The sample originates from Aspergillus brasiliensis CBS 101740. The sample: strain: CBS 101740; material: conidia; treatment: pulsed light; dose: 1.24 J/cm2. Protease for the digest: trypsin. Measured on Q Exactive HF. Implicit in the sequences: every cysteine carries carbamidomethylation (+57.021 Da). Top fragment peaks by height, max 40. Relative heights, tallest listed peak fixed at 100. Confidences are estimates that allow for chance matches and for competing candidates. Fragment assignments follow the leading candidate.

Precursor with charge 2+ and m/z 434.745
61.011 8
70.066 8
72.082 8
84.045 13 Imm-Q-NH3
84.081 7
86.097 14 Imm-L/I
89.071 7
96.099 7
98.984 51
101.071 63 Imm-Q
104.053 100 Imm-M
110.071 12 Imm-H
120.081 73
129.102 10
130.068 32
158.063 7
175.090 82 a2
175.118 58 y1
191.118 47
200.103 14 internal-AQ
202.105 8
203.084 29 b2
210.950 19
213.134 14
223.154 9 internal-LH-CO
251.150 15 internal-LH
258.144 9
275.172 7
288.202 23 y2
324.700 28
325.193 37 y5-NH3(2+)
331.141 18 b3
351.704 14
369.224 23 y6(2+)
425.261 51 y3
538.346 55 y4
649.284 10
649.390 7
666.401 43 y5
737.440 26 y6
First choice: MAQLHLR [0.99]
Matched intensity: 64%
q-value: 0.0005
Source protein: Nephrocystin 3-like N-terminal domain-containing protein (ASPBRDRAFT_162737, A0A1L9U5M6)
Protein's organism: Aspergillus brasiliensis
Precursor neutral mass: 867.475 Da
Residues the ladder does not order: none